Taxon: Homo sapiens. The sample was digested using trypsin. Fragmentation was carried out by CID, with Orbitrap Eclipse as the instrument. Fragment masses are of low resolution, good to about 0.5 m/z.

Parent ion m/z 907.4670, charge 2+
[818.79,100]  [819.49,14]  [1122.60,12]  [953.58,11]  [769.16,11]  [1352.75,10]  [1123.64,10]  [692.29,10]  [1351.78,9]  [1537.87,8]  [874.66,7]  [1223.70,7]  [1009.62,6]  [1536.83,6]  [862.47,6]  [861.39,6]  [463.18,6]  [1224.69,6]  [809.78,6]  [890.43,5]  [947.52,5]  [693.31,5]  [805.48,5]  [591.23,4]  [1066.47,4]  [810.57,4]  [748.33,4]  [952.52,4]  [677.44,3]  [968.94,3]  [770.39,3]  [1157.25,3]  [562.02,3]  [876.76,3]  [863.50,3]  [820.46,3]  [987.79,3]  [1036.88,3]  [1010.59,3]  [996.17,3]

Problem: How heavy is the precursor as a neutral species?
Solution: The neutral mass is 1812.919 Da, from (m/z − 1.00728) × 2.

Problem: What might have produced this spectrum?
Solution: [+304.2071]-GALMANFLTQGQVC[+57.0215]
Assignment confidence: 0.99
Competing matches: none

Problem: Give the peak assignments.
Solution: b8 at 1122.60, b8 isotope at 1123.64, y6 at 692.29, b10 at 1351.78, b9 at 1223.70, b7 at 1009.62, b12 at 1536.83, b6 at 862.47, y4 at 463.18, b9 isotope at 1224.69, y6 isotope at 693.31, y7 at 805.48, y5 at 591.23, y9 at 1066.47, b5 at 748.33, y8 at 952.52, b4 at 677.44, b6 isotope at 863.50, b7 isotope at 1010.59

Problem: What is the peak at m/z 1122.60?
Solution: The annotation at m/z 1122.60 is b8, which stands for the first 8 residues (GALMANFL), charge 1+.

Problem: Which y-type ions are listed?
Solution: y4, y5, y6, y7, y8 and y9.

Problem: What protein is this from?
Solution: 4-trimethylaminobutyraldehyde dehydrogenase (ALDH9A1, P49189), residues 275 to 288.